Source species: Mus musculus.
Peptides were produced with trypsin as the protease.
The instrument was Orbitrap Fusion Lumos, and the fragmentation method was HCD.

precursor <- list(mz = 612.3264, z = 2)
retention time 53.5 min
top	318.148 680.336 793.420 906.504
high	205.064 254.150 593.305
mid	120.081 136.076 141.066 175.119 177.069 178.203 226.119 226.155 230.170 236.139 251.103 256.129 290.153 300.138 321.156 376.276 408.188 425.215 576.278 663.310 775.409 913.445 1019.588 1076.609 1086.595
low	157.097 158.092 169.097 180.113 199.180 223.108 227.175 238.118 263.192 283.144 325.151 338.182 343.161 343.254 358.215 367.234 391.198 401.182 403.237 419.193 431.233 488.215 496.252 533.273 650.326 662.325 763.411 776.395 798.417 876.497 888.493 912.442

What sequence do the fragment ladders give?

The precursor appears at m/z 612.3264 with charge 2+; its neutral mass is 1222.638 Da.

Starting from water plus a proton (19.018), the y series reads from the C-terminus:
y1 175.119: +156.101 = R
y2 338.182: +163.063 = Y
y3 425.215: +87.033 = S
y4 496.252: +71.037 = A
y5 593.305: +97.053 = P
y6 680.336: +87.031 = S
y7 793.420: +113.084 = L/I
y8 906.504: +113.084 = L/I
y9 1019.588: +113.084 = L/I
y10 1076.609: +57.021 = G
Going from the last y ion to the whole peptide (MH+): 147.04 = M(+15.99)

From the N-terminus, the b series, with one proton (1.007) as its origin:
b2 205.064: +204.057 = maybe G + M(+15.99); order not shown
b3 318.148: +113.084 = L/I
b4 431.233: +113.085 = L/I

We match the spectrum to M(+15.99)GLILSPASYR, calculated mass 1222.638 Da. Note that the steps do not separate L from I.

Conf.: very strong, 99%
Peak annotations: 136.076 = imm(Y), 141.066 = b2-CH4SO, 158.092 = y1-NH3, 169.097 = internal-PA, 175.119 = y1, 177.069 = a2, 199.180 = internal-LI-CO, 205.064 = b2, 223.108 = internal-SY-CO, 227.175 = internal-LI, 238.118 = internal-SPA-H2O, 251.103 = internal-SY, 254.150 = b3-CH4SO, 256.129 = internal-SPA, 290.153 = a3, 300.138 = b3-H2O, 318.148 = b3, 321.156 = y2-NH3, 338.182 = y2, 343.161 = internal-SPAS, 367.234 = b4-CH4SO, 403.237 = a4, 408.188 = y3-NH3, 419.193 = internal-PASY, 425.215 = y3, 431.233 = b4, 496.252 = y4, 576.278 = y5-NH3, 593.305 = y5, 662.325 = y6-H2O, 663.310 = y6-NH3, 680.336 = y6, 775.409 = y7-H2O, 776.395 = y7-NH3, 793.420 = y7, 888.493 = y8-H2O, 906.504 = y8, 1019.588 = y9, 1076.609 = y10